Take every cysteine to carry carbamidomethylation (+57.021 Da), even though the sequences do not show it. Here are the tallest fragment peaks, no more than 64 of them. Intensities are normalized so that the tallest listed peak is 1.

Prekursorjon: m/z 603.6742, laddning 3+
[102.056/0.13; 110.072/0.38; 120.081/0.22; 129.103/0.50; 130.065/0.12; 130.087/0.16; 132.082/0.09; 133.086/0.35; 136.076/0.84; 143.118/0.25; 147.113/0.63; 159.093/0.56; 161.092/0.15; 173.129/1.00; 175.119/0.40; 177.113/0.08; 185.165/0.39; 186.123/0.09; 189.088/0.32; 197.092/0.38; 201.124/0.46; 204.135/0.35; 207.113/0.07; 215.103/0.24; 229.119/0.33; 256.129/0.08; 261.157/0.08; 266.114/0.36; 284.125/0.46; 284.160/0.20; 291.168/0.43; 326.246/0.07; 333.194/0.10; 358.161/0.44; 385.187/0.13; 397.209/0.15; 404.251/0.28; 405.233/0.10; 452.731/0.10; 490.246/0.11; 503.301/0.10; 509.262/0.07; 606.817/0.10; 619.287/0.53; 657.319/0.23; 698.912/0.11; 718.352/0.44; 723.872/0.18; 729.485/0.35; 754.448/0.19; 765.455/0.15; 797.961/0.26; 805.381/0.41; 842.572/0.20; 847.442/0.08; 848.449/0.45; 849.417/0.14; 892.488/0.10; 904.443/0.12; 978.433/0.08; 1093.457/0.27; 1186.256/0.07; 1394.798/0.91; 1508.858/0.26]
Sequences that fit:
  (+42.01)-ATSLSDVNHIILVLSGK, 99%
Modified residues: acetylation on the N-terminus
Molecular formula: C80H137N21O26
Calculated monoisotopic mass: 1808.0044 Da
Mass error: -2.0 ppm
Precursor neutral mass: 1808.001 Da
Peak annotations:
110.072 H immonium
129.103 y1-H2O+
130.087 y1-NH3+
147.113 y1+
186.123 y2-H2O+
197.092 b2-H2O+
204.135 y2+
215.103 b2+
284.125 b3-H2O+
291.168 y3+
326.246 internal-ILV
397.209 b4-H2O+
404.251 y4+
503.301 y14+++
729.485 y7+
754.448 y14++
797.961 y15++
842.572 y8+
1394.798 y13+

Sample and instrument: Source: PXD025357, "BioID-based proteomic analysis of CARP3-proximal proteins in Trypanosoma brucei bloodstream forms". The sample material stems from Trypanosoma brucei. Conditions of this sample: material: cells; time: bloodstream form. Proteolytic enzyme: trypsin. Instrument: Q Exactive. The software merged each recognised isotope cluster into one peak at charge 1.